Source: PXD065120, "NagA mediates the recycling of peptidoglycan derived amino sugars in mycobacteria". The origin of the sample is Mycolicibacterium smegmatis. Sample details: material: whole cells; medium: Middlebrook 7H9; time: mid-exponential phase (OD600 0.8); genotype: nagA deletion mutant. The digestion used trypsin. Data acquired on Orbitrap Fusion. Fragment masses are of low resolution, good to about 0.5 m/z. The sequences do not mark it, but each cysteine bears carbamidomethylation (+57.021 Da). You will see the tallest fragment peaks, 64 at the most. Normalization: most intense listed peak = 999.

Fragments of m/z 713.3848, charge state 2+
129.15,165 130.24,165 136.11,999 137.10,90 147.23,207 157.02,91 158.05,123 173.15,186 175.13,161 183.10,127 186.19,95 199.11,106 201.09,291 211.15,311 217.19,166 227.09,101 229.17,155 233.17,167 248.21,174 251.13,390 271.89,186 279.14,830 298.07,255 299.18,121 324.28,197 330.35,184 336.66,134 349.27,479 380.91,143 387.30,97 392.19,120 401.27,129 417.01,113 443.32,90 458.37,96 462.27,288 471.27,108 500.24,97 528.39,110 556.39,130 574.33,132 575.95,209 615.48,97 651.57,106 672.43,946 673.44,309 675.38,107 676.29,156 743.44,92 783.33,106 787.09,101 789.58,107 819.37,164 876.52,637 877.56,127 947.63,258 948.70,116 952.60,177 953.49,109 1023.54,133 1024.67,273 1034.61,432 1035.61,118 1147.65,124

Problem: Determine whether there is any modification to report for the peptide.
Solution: No.

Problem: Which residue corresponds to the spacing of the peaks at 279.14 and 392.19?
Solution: A residue mass of 113.08, that of leucine or isoleucine (L/I), matches the observed gap of 113.05.

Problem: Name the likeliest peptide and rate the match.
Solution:
  YDLSAGFPLITTK | almost certain

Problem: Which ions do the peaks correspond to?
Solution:
672.43	y(6)
279.14	b(2)
876.52	y(8)
349.27	y(3)
1034.61	y(10)
251.13	a(2)
673.44	y(6) isotope
462.27	y(4)
947.63	y(9)
147.23	y(1)
248.21	y(2)
129.15	y(1)-H2O
877.56	y(8) isotope
1147.65	y(11)
392.19	b(3)
1035.61	y(10) isotope
948.70	y(9) isotope

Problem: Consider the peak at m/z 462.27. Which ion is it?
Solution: The peak at m/z 462.27 is assigned to y(4), which represents the last 4 residues (ITTK), charge 1+.

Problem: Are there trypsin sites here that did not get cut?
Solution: Count: 0.

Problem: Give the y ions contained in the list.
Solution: y1, y2, y3, y4, y6, y8, y9, y10 and y11.

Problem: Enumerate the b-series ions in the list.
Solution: b2 and b3.